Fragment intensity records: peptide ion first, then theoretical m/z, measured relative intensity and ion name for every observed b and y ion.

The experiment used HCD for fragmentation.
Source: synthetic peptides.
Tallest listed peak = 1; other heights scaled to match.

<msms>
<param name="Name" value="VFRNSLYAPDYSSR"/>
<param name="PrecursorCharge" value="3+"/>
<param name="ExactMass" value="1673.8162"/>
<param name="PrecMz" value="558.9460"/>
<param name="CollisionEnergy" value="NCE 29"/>
<mz>175.12 262.15 349.18 359.21 362.67 398.19 512.25 517.29 604.32 627.27 714.85 717.40 724.33 795.36 880.47 951.50 958.43</mz>
<intensity>0.020 0.020 0.060 0.020 0.800 0.070 0.340 0.010 0.070 0.280 0.020 0.300 1.000 0.190 0.300 0.350 0.130</intensity>
<assignment>"y1" "y2" "y3" "b6^2" "y6^2" "y7^2" "y4" "b4" "b5" "y5" "y12^2" "b6" "y6" "y7" "b7" "b8" "y8"</assignment>
</msms>

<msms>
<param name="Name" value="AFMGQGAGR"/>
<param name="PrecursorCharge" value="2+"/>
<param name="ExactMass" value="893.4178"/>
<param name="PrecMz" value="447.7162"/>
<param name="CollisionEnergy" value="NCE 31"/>
<mz>175.12 219.11 232.14 303.18 360.20 412.20 488.26 545.28 676.32 823.39</mz>
<intensity>0.130 0.340 0.050 0.030 0.240 0.020 0.100 1.000 0.940 0.020</intensity>
<assignment>"y1" "b2" "y2" "y3" "y4" "y8^2" "y5" "y6" "y7" "y8"</assignment>
</msms>

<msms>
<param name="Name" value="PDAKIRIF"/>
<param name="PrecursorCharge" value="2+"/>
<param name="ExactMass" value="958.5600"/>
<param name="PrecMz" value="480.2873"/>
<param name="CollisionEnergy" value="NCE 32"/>
<mz>166.09 213.09 279.17 284.12 338.73 341.21 374.25 397.75 412.22 431.76 435.27 525.30 548.36 676.45 681.40 747.49 862.51</mz>
<intensity>0.170 0.590 0.030 0.140 0.100 0.130 0.290 0.050 0.050 0.310 0.170 0.020 0.710 0.390 0.040 0.980 1.000</intensity>
<assignment>"y1" "b2" "y2" "b3" "y5^2" "b6^2" "y6^2" "b7^2" "b4" "y7^2" "y3" "b5" "y4" "y5" "b6" "y6" "y7"</assignment>
</msms>

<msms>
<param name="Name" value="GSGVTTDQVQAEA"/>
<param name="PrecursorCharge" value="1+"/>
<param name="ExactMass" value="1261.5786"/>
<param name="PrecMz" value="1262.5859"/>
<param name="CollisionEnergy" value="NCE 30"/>
<mz>290.13 301.15 402.20 418.19 503.25 517.26 618.27 746.33 845.40 973.46 1044.50 1173.54</mz>
<intensity>0.092 0.377 0.428 0.306 0.153 0.265 0.398 0.653 1.000 0.286 0.214 0.163</intensity>
<assignment>"y3" "b4" "b5" "y4" "b6" "y5" "b7" "b8" "b9" "b10" "b11" "b12"</assignment>
</msms>

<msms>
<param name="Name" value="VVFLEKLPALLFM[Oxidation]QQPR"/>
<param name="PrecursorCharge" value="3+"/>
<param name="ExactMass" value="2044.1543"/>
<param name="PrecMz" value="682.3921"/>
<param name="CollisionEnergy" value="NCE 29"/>
<mz>175.12 199.14 272.17 338.17 346.21 400.23 411.70 459.30 463.79 468.24 499.31 524.78 528.29 555.85 588.34 608.83 612.39 665.37 675.32 685.93 716.43 729.42 793.94 822.39 829.52 850.48 924.02 935.48 973.55 997.61 1048.56 1110.69 1119.60 1216.65 1223.78 1329.73 1370.84</mz>
<intensity>0.050 0.620 0.600 0.090 0.200 0.210 0.400 0.060 0.020 0.170 0.080 0.040 0.470 0.110 0.080 0.110 0.030 0.030 0.610 0.010 0.050 0.070 0.100 1.000 0.220 0.090 0.470 0.300 0.030 0.260 0.060 0.340 0.040 0.410 0.130 0.050 0.010</intensity>
<assignment>"y1" "b2" "y2" "y5^2" "b3" "y3" "y6^2" "b4" "b8^2" "y7^2" "b9^2" "y8^2" "y4" "b10^2" "b5" "y10^2" "b11^2" "y11^2" "y5" "b12^2" "b6" "y12^2" "y13^2" "y6" "b7" "y14^2" "y15^2" "y7" "y16^2" "b9" "y8" "b10" "y9" "y10" "b11" "y11" "b12"</assignment>
</msms>

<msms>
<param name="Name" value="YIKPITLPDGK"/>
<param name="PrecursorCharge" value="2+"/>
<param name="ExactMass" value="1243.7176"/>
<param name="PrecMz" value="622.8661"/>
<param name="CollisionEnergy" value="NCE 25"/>
<mz>147.11 204.13 277.15 319.16 405.25 416.21 420.74 484.79 529.30 541.33 615.39 630.35 743.43 829.52 840.48 968.58 1041.60</mz>
<intensity>0.020 0.160 0.150 0.010 0.070 0.170 0.040 0.590 0.020 0.010 0.010 0.050 0.020 0.070 1.000 0.180 0.080</intensity>
<assignment>"y1" "y2" "b2" "y3" "b3" "y4" "y8^2" "y9^2" "y5" "y10^2" "b5" "y6" "y7" "b7" "y8" "y9" "b9"</assignment>
</msms>

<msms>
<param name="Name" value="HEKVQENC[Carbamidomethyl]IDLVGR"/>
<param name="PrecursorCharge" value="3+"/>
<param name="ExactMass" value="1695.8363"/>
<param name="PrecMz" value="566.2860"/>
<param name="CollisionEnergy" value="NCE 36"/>
<mz>175.12 232.14 267.11 331.21 376.19 395.20 433.21 444.29 494.27 513.23 559.32 622.33 627.28 672.40 751.37 832.43 865.42 946.48 1075.52 1203.58</mz>
<intensity>0.100 0.150 0.200 0.170 0.100 0.050 0.110 0.530 0.040 0.050 1.000 0.070 0.030 0.410 0.080 0.340 0.070 0.130 0.050 0.010</intensity>
<assignment>"y1" "y2" "b2" "y3" "b6^2" "b3" "b7^2" "y4" "b4" "b8^2" "y5" "b5" "b10^2" "y6" "b6" "y7" "b7" "y8" "y9" "y10"</assignment>
</msms>

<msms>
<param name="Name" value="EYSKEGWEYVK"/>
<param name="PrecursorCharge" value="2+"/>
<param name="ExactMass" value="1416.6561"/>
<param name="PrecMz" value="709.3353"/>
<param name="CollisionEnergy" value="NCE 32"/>
<mz>147.11 246.18 293.11 380.15 409.24 505.22 508.24 519.77 538.29 563.28 637.28 644.81 694.30 724.37 781.39 880.38 910.43 1009.43 1038.53 1125.56 1172.49 1271.56 1288.62</mz>
<intensity>0.830 0.520 0.290 0.050 0.380 0.030 0.080 0.180 0.190 0.400 0.180 0.200 0.050 0.120 0.770 0.230 1.000 0.200 0.290 0.660 0.140 0.060 0.020</intensity>
<assignment>"y1" "y2" "b2" "b3" "y3" "b8^2" "b4" "y8^2" "y4" "y9^2" "b5" "y10^2" "b6" "y5" "y6" "b7" "y7" "b8" "y8" "y9" "b9" "b10" "y10"</assignment>
</msms>

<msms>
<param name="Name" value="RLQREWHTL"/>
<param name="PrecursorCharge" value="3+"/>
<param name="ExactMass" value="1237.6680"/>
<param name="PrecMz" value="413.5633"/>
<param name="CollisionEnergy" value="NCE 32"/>
<mz>132.10 233.15 270.19 277.68 342.20 398.25 435.24 503.77 554.35 869.47</mz>
<intensity>0.769 0.410 0.205 0.154 0.487 0.231 0.256 1.000 0.154 0.154</intensity>
<assignment>"y1" "y2" "b2" "b4^2" "b5^2" "b3" "b6^2" "b7^2" "b4" "b6"</assignment>
</msms>

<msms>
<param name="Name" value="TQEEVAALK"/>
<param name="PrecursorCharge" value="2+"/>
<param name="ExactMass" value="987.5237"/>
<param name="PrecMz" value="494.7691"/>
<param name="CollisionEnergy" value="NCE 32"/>
<mz>147.11 230.11 260.20 331.23 359.16 402.27 444.25 488.20 501.34 630.38 759.42 887.48</mz>
<intensity>0.270 0.520 0.190 0.170 0.060 0.270 0.020 0.020 0.190 0.240 1.000 0.040</intensity>
<assignment>"y1" "b2" "y2" "y3" "b3" "y4" "y8^2" "b4" "y5" "y6" "y7" "y8"</assignment>
</msms>

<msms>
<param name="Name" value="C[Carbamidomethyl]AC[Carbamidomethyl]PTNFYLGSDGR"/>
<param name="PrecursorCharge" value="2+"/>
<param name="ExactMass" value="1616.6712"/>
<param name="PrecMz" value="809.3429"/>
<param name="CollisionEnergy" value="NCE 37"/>
<mz>175.12 232.08 232.14 347.17 392.11 434.20 491.22 604.30 613.79 767.37 914.44 1028.48 1129.53 1226.58 1386.61</mz>
<intensity>0.150 0.590 0.750 0.060 0.680 0.060 0.370 0.290 0.020 0.420 0.300 0.220 0.150 1.000 0.120</intensity>
<assignment>"y1" "b2" "y2" "y3" "b3" "y4" "y5" "y6" "y11^2" "y7" "y8" "y9" "y10" "y11" "y12"</assignment>
</msms>

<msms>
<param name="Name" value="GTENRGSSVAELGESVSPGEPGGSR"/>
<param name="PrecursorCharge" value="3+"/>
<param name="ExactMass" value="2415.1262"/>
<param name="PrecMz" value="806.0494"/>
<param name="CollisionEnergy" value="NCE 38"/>
<mz>159.08 175.12 237.13 262.15 319.17 376.19 378.69 422.20 444.71 473.25 480.23 544.75 558.26 601.29 602.29 615.28 659.31 702.32 729.35 756.36 789.35 843.40 888.42 942.46 959.45 1029.50 1088.50 1158.54 1201.58 1215.56 1258.60 1328.64 1387.64 1457.69 1474.68</mz>
<intensity>0.040 0.090 0.030 0.020 0.030 0.040 0.080 0.030 0.010 1.000 0.020 0.040 0.060 0.010 0.050 0.020 0.170 0.040 0.010 0.680 0.100 0.680 0.140 0.150 0.210 0.200 0.490 0.050 0.060 0.110 0.060 0.030 0.020 0.040 0.020</intensity>
<assignment>"b2" "y1" "y5^2" "y2" "y3" "y4" "y8^2" "y9^2" "b9^2" "y5" "b10^2" "b11^2" "b5" "b12^2" "y6" "b6" "y7" "b7" "y15^2" "y8" "b8" "y9" "b9" "y10" "b10" "y11" "b11" "y12" "b12" "y13" "b13" "y14" "b14" "y15" "b15"</assignment>
</msms>

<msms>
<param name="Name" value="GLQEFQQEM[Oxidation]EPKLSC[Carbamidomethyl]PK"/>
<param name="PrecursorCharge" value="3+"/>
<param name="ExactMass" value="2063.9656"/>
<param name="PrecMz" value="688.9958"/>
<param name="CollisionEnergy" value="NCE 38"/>
<mz>147.11 171.11 244.17 299.17 404.20 415.23 428.21 491.23 604.31 617.79 732.41 787.88 819.39 829.46 958.50 1105.54 1234.58</mz>
<intensity>0.240 0.430 1.000 0.260 0.390 0.260 0.100 0.400 0.390 0.050 0.130 0.040 0.040 0.980 0.200 0.120 0.100</intensity>
<assignment>"y1" "b2" "y2" "b3" "y3" "y7^2" "b4" "y4" "y5" "y10^2" "y6" "b13^2" "y13^2" "y7" "y8" "y9" "y10"</assignment>
</msms>